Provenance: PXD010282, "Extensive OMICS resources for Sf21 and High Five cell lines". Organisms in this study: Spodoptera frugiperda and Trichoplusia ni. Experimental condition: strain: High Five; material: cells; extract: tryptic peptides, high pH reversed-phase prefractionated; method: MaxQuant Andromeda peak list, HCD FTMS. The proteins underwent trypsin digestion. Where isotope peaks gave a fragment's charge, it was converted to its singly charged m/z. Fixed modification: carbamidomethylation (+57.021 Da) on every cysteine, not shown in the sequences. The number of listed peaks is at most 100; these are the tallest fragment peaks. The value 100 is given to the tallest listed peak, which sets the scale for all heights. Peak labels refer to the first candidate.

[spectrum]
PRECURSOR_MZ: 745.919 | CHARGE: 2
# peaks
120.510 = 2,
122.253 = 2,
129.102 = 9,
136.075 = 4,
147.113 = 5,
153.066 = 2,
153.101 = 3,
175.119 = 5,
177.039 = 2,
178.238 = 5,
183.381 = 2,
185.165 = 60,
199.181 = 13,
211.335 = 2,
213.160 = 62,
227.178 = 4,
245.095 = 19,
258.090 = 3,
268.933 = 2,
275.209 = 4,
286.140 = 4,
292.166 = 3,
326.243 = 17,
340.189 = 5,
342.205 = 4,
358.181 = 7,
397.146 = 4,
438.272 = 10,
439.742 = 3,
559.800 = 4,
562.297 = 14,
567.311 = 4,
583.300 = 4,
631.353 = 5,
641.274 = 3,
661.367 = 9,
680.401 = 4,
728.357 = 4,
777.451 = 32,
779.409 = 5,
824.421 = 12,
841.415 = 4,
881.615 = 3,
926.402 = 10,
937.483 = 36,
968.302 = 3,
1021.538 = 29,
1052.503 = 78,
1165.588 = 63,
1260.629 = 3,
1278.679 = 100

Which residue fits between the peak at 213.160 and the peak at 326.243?
The step is 113.083; leucine or isoleucine (L/I) has residue mass 113.084 and matches it.

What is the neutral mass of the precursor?
Applying (m/z − 1.00728) × 2 yields 1489.823 Da.

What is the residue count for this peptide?
A total of 12 residues.

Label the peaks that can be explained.
147.113  y1
275.209  y2
438.272  y3
567.311  y4
680.401  y5
777.451  y6
937.483  y7
1052.503  y8
1165.588  y9
583.300  y9++
1278.679  y10
213.160  b2
326.243  b3
129.102  y1-H2O
185.165  a2
199.181  int LL-CO
227.178  int LL
258.090  int CP
292.166  int YK
340.189  int PLE
342.205  int LLD
136.075  imm. Y

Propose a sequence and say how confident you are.
IVLLDCPLEYKK
How sure: firm
Close rivals: nothing close

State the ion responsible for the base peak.
Ion: y10. m/z: 1278.679. Corresponds to the last 10 residues (LLDCPLEYKK), charge 1+.